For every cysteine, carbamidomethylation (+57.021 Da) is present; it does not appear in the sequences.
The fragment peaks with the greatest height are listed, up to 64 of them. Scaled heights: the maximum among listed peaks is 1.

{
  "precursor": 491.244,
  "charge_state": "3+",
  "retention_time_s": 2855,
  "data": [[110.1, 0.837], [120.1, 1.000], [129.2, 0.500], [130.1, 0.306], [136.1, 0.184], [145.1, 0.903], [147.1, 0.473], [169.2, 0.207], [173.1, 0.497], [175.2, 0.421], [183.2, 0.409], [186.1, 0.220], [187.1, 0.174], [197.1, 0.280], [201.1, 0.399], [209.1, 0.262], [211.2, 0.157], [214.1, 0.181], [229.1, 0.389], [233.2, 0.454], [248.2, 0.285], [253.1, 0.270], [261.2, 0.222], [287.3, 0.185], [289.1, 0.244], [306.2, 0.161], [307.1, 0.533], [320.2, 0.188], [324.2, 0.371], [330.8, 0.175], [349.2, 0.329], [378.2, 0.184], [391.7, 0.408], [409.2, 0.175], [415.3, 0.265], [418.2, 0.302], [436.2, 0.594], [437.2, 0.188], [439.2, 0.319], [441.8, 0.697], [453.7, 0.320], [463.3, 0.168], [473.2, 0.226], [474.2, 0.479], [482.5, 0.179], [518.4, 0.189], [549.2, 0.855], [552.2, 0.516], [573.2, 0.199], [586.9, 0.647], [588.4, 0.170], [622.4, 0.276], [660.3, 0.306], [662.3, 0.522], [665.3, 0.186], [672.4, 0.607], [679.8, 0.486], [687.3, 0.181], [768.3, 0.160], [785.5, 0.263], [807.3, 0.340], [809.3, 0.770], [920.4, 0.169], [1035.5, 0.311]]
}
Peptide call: IDAHDIFSHSTTK
Reliability: 0.99
Could also be: none
Formula: C64H98N18O22 | Monoisotopic mass: 1470.7103 Da | Matched intensity: 43% | Bond coverage: 12 of 12 | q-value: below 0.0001 | Order taken from the database: none
Peak assignments:
H immonium 110.1
F immonium 120.1
y1 147.1
y3(2+) 175.2
a2 201.1
b2 229.1
y2 248.2
y5(2+) 287.3
y6(2+) 330.8
y3 349.2
y10(3+) 391.7
a4 or b11(3+) 409.2
y11(3+) 415.3
y4 436.2
y12(3+) 453.7
y9(2+) 518.4
b5 552.2
y5 573.2
y10(2+) 586.9
y11(2+) 622.4
y6 660.3
b6 665.3
y12(2+) 679.8
y7 807.3
y8 920.4
y9 1035.5

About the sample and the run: Origin (species): Salmonella phage SPN3US. Peptides were generated by digestion with trypsin. Acquisition instrument: Orbitrap Fusion Lumos. Fragment tolerance: 0.5 m/z.